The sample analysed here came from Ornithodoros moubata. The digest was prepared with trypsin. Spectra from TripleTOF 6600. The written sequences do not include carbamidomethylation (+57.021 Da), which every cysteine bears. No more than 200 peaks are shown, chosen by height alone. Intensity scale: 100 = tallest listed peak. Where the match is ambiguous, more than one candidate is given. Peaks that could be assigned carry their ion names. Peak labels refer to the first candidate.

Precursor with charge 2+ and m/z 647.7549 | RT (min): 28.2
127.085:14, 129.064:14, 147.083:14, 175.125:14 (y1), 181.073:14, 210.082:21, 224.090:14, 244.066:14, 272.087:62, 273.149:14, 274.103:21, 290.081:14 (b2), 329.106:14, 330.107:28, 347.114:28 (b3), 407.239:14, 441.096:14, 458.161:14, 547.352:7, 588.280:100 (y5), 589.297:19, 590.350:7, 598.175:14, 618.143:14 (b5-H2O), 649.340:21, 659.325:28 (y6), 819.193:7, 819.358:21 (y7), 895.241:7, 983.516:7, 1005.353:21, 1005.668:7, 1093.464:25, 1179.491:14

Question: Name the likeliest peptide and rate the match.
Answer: ECGECAPGCVR
Confidence in the match: very high
Competing matches: -

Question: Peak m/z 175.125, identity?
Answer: m/z 175.125 = y1; the last residue (R), charge 1+.

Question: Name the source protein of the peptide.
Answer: Superoxide dismutase (A0A1Z5L9G8), residues 188 to 198.

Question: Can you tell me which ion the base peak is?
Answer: You are looking at y5 at m/z 588.280, which corresponds to the last 5 residues (PGCVR), charge 1+.

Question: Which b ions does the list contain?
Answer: b2 and b3.